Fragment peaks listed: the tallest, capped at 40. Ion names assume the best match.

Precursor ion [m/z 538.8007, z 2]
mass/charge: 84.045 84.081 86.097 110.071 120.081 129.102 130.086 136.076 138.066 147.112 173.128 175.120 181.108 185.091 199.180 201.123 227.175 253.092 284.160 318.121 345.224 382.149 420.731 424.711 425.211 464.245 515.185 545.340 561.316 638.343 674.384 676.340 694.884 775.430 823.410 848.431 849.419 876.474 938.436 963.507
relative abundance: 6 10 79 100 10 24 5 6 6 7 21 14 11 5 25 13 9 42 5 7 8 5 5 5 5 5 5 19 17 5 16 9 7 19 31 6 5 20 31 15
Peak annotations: 175.120: y1, 345.224: y3, 545.340: y5, 674.384: y6, 775.430: y7, 876.474: y8, 963.507: y9, 201.123: b2, 284.160: b3-H2O, 173.128: a2, 84.045: immonium E-H2O, 86.097: immonium L/I
Matches:
1) LSTTESLGLR | 99%
Intensity explained: 36%; Cleavages seen: 7 of 9; Taxon: Nasonia vitripennis; Precursor neutral mass: 1075.587 Da
Likely interfering peptide: HDFDLIC[Carbamidomethyl]R, charge 2, m/z 538.25; its peaks: 253.092: b2, 515.185: b4, 561.316: y4, 676.340: y5, 823.410: y6, 938.436: y7

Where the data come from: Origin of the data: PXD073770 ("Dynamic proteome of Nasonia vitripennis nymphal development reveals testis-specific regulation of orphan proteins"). Organism(s): Nasonia vitripennis. The peptides result from digestion with trypsin. The instrument in this experiment was Q Exactive HF.